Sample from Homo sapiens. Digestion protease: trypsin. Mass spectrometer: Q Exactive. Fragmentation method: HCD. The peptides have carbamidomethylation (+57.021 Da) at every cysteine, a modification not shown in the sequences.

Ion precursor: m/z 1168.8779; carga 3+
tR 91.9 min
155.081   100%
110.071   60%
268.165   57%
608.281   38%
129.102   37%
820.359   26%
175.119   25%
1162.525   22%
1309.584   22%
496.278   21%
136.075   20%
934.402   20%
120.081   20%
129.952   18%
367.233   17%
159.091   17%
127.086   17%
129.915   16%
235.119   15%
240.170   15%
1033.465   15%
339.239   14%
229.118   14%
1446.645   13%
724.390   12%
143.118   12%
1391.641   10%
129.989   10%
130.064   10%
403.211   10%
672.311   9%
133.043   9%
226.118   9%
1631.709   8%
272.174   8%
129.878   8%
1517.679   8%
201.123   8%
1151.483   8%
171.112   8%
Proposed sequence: PGIVEIDSEKFACQWLNAHFEVNPDCSVSR 0.99
Modified residues: only the fixed ones
Formula: C153H230N42O49S2
Precursor mass error: -3.4 ppm
Explained intensity: 76%
Bond coverage: 15 of 29
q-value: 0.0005
Protein match: AT-rich interactive domain-containing protein 2 (ARID2, Q68CP9)
Neutral mass: 3503.612 Da
Specificity: one end was not made by the enzyme
Order not fixed by the main ion series: P1-G2, I6-D7, S8-L16, P24-D25, C26-S29
Peak labels:
  175.12 y1
  608.28 y5
  820.36 y7
  934.40 y8
  1033.47 y9
  1162.53 y10
  1309.58 y11
  1446.65 y12
  1517.68 y13
  1631.71 y14
  155.08 b2
  268.17 b3
  367.23 b4
  496.28 b5
  724.39 b7
  127.09 a2
  240.17 a3
  339.24 a4
  143.12 int. GI-CO
  171.11 int. GI
  201.12 int. VE-CO
  229.12 int. VE
  110.07 Imm-H
  120.08 Imm-F
  133.04 Imm-C(cam)
  159.09 Imm-W